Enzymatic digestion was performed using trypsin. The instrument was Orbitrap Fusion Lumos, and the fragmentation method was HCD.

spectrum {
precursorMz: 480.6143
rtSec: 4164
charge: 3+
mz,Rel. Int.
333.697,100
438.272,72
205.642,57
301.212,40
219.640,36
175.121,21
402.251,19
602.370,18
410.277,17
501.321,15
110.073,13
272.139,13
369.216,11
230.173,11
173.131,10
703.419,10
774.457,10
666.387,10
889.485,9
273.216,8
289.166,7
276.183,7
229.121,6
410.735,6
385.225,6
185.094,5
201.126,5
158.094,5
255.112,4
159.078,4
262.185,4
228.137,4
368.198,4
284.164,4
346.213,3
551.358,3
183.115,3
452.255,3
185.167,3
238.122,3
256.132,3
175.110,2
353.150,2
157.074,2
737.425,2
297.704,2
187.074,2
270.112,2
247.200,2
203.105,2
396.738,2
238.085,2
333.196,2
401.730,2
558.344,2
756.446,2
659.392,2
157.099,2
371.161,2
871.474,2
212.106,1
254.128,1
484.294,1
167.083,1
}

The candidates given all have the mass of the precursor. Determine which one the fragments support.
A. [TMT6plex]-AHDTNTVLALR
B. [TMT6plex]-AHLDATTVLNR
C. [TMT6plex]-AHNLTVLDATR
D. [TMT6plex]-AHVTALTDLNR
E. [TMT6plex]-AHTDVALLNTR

Choice B, [TMT6plex]-AHLDATTVLNR.

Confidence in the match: 99%
Interpreted peaks:
- Imm-H, 110.073
- y1-17, 158.094
- internal DA-28, 159.078
- internal TV-28, 173.131
- internal TT-28, 175.110
- y1, 175.121
- internal TV-18, 183.115
- internal TT-18, 185.094
- internal DA, 187.074
- internal TV, 201.126
- internal TT, 203.105
- b2(2+), 219.640
- internal LN, 228.137
- internal LD, 229.121
- cleaved tag, 230.173
- y2-17, 272.139
- a1, 273.216
- b3(2+), 276.183
- y2, 289.166
- b1, 301.212
- b4(2+), 333.697
- b5(2+), 369.216
- y3-17, 385.225
- y3, 402.251
- a2, 410.277
- b6-18(2+), 410.735
- b2, 438.272
- y4-17, 484.294
- y4, 501.321
- b3, 551.358
- y5, 602.370
- b4, 666.387
- y6, 703.419
- b5, 737.425
- y7-18, 756.446
- y7, 774.457
- y8-18, 871.474
- y8, 889.485